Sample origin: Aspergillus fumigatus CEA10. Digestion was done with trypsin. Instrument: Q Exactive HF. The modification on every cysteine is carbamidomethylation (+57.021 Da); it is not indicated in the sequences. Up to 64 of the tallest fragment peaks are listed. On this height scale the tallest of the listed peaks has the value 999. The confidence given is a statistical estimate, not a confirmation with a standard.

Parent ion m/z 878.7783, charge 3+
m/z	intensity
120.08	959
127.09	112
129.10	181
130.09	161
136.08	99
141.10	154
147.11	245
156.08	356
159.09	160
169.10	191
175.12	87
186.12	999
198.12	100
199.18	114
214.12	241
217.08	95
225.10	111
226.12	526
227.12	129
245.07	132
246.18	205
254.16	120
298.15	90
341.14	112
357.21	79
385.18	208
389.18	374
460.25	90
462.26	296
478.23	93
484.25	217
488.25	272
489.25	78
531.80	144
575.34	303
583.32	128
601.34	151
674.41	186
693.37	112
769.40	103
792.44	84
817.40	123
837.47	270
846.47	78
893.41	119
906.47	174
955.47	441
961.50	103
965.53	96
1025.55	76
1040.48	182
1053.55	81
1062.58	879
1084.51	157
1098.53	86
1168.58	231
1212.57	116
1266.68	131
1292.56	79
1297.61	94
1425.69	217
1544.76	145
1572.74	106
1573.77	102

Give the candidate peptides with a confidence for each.
NVPRPVENFDEAGFPQYVLSEVK
Confidence in the match: 0.99
Other possibilities: -

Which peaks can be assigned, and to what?
147.11 y_1, 246.18 y_2, 462.26 y_4, 575.34 y_5, 674.41 y_6, 837.47 y_7, 965.53 y_8, 1062.58 y_9, 531.80 y_9(2+), 1266.68 y_11, 214.12 b_2, 792.44 b_7, 906.47 b_8, 1053.55 b_9, 1168.58 b_10, 1425.69 b_13, 1572.74 b_14, 129.10 y_1-H2O, 130.09 y_1-NH3, 357.21 y_3-H2O, 186.12 a_2, 1025.55 a_9, 1544.76 a_14, 198.12 int. PQ-CO, 217.08 int. SE, 226.12 int. PQ, 245.07 int. DE, 254.16 int. PR, 389.18 int. PQY, 488.25 int. PQYV, 601.34 int. PQYVL, 693.37 int. PRPVEN, 120.08 imm. F, 136.08 imm. Y

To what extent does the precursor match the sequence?
The computed m/z is 878.7781; the error is therefore +0.2 ppm.

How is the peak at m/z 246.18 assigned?
Ion y_2 is the peak at m/z 246.18: the last 2 residues (VK), charge 1+.

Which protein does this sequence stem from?
ATP-dependent RNA helicase dbp2 (dbp2, Q4X195), residues 115 to 137.

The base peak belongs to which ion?
m/z 186.12 is identified as a_2, representing the first 2 residues (NV), charge 1+, minus CO.